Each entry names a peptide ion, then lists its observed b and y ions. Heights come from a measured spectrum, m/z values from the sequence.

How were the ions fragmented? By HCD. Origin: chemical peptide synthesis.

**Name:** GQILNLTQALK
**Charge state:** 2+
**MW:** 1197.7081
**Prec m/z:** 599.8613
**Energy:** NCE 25
m/z  rel. int.  assignment
147.113  19  y1
186.087  100  b2
260.197  11  y2
299.171  59  b3
331.234  10  y3
394.237  1  y7^2+
412.255  12  b4
450.779  2  y8^2+
459.293  9  y4
507.321  13  y9^2+
526.298  4  b5
560.340  37  y5
571.351  1  y10^2+
639.382  7  b6
673.424  25  y6
740.430  1  b7
787.467  85  y7
868.489  1  b8
900.551  94  y8
939.526  4  b9
1013.635  48  y9
1052.610  4  b10
END

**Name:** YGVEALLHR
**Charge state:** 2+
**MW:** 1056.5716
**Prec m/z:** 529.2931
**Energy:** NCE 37
m/z  rel. int.  assignment
175.119  54  y1
221.092  77  b2
269.677  2  y4^2+
305.195  3  y5^2+
312.178  30  y2
320.160  12  b3
369.716  4  y6^2+
419.251  3  y7^2+
425.262  40  y3
447.761  5  y8^2+
449.203  3  b4
520.240  1  b5
538.346  41  y4
609.383  88  y5
633.324  1  b6
738.426  100  y6
837.494  19  y7
894.516  54  y8
END

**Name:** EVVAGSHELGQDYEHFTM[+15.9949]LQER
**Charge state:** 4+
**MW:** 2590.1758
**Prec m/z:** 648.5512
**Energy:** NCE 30
m/z  rel. int.  assignment
175.119  7  y1
229.118  23  b2
304.162  2  y2
328.187  3  b3
432.220  4  y3
539.261  15  y8^2+
543.277  1  b6
545.304  3  y4
603.782  2  y9^2+
683.643  20  y16^3+
685.314  12  y10^2+
692.340  4  y5
720.662  2  b19^3+
731.660  53  y18^3+
742.827  10  y11^2+
755.339  100  y19^3+
788.362  60  y20^3+
793.387  14  y6
806.857  3  y12^2+
821.385  2  y21^3+
835.367  20  y13^2+
891.909  16  y14^2+
922.463  2  b9
940.456  12  y7
956.431  10  y15^2+
1077.515  4  y8
END

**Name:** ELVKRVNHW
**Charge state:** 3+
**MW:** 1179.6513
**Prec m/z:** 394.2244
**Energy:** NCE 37
m/z  rel. int.  assignment
205.097  100  y1
243.134  14  b2
342.156  57  y2
342.202  9  b3
356.188  8  y5^2+
420.235  56  y6^2+
456.199  10  y3
469.770  54  y7^2+
488.788  8  b8^2+
526.312  10  y8^2+
711.369  22  y5
839.464  37  y6
END

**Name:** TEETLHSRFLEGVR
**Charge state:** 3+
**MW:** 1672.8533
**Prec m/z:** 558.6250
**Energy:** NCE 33
m/z  rel. int.  assignment
175.119  7  y1
231.098  24  b2
274.187  1  y2
331.209  8  y3
360.140  3  b3
438.756  2  y7^2+
460.251  2  y4
461.188  2  b4
477.736  1  b8^2+
482.272  15  y8^2+
550.802  27  y9^2+
573.336  2  y5
607.344  17  y10^2+
657.867  43  y11^2+
720.404  3  y6
722.389  100  y12^2+
786.910  24  y13^2+
798.363  1  b7
963.537  1  y8
END

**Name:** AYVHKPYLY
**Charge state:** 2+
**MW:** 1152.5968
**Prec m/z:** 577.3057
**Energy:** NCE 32
m/z  rel. int.  assignment
182.081  60  y1
235.108  100  b2
295.165  31  y2
334.176  6  b3
348.695  1  b6^2+
410.721  46  y6^2+
430.227  9  b7^2+
458.229  4  y3
460.255  38  y7^2+
471.235  30  b4
486.769  19  b8^2+
541.787  11  y8^2+
555.281  53  y4
599.330  28  b5
683.376  42  y5
696.383  4  b6
820.435  39  y6
859.446  19  b7
919.504  16  y7
972.530  9  b8
1082.567  1  y8
END

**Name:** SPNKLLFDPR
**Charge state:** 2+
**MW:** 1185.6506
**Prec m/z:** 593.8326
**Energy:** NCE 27
m/z  rel. int.  assignment
175.119  1  y1
185.092  1  b2
272.172  100  y2
299.135  1  b3
387.199  1  y3
427.230  4  b4
444.769  1  y7^2+
501.790  1  y8^2+
534.267  1  y4
540.314  7  b5
550.317  1  y9^2+
647.351  3  y5
653.398  6  b6
760.435  4  y6
800.466  2  b7
888.530  1  y7
915.493  41  b8
1002.573  1  y8
END

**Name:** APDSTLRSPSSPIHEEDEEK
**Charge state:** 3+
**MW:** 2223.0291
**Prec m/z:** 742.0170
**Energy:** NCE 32
m/z  rel. int.  assignment
147.113  40  y1
169.097  25  b2
276.155  39  y2
284.124  12  b3
405.198  18  y3
458.188  70  y7^2+
506.757  9  b10^2+
514.730  9  y8^2+
520.225  16  y4
550.273  12  b11^2+
563.257  45  y9^2+
606.773  8  y10^2+
649.268  19  y5
723.870  15  b14^2+
778.310  42  y6
788.392  12  b15^2+
820.382  9  y14^2+
876.924  21  y15^2+
910.427  50  b17^2+
915.369  63  y7
927.447  26  y16^2+
970.963  47  y17^2+
974.948  35  b18^2+
1012.506  10  b10
1028.477  100  y18^2+
1039.469  13  b19^2+
1077.003  22  y19^2+
1099.538  49  b11
1125.506  22  y9
1309.675  38  b13
END

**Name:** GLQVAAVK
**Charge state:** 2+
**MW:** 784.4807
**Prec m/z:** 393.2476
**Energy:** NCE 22
m/z  rel. int.  assignment
147.113  8  y1
171.113  37  b2
194.631  1  y4^2+
246.181  6  y2
308.195  25  y6^2+
317.218  7  y3
364.737  5  y7^2+
388.255  19  y4
398.240  3  b4
469.277  4  b5
487.324  48  y5
540.314  2  b6
615.382  100  y6
639.382  1  b7
END

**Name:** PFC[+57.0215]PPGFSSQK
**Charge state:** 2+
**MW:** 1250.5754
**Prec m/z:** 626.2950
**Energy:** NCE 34
m/z  rel. int.  assignment
147.113  16  y1
245.128  60  b2
275.171  2  y2
327.166  2  y6^2+
362.203  3  y3
375.693  7  y7^2+
405.159  40  b3
424.219  17  y8^2+
449.235  8  y4
502.212  3  b4
504.234  6  y9^2+
596.304  4  y5
653.325  9  y6
750.378  34  y7
847.431  100  y8
1007.461  21  y9
1154.530  5  y10
END

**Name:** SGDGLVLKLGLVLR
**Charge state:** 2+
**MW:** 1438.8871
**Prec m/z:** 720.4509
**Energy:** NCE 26
m/z  rel. int.  assignment
175.119  19  y1
288.203  3  y2
317.109  10  b4
387.271  4  y3
430.193  36  b5
500.355  3  y4
505.858  16  y9^2+
529.262  37  b6
557.377  50  y5
590.911  100  y11^2+
642.346  39  b7
648.424  12  y12^2+
670.461  59  y6
676.935  7  y13^2+
770.441  10  b8
798.556  55  y7
883.525  28  b9
911.640  95  y8
940.546  3  b10
1010.708  55  y9
1265.783  4  b13
END